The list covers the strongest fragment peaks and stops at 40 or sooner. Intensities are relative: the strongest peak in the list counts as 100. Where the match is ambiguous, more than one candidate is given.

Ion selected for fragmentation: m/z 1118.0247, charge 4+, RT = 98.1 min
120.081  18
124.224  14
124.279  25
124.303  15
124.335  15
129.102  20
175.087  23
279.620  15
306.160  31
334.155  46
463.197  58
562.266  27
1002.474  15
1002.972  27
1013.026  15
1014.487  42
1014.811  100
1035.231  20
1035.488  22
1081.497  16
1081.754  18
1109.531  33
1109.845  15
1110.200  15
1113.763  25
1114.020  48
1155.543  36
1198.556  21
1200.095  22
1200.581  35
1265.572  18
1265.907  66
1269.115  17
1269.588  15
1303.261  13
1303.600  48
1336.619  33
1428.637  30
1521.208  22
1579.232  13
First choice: FWEVISDEHGIDPTGSYHGDSDLQLERINVYYNEATGNK
Estimated confidence: tentative
Neutral mass: 4468.070 Da
Explained peaks:
  120.081 immonium F
  129.102 y1-H2O
  306.160 a2
  334.155 b2
  463.197 b3
  562.266 b4
  1002.474 y36 4+
  1013.026 y17 2+
  1014.487 y27 3+
  1109.531 y30 3+
  1113.763 parent-NH3 4+
  1114.020 parent-NH3 4+ iso1
  1200.095 y21 2+
  1265.572 y34 3+
  1265.907 y34 3+ iso1
  1303.261 y35 3+
  1303.600 y35 3+ iso1
  1428.637 b12
  1521.208 y27 2+

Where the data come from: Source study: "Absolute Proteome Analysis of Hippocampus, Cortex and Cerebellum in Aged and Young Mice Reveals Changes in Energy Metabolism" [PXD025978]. The sample analysed here came from Mus musculus. Sample details: strain: C57BL/10J; extract: SDS lysate, MED FASP LysC and trypsin digest. Proteins were subjected to digestion with trypsin. Fragment spectra were generated by HCD and measured on Q Exactive HF.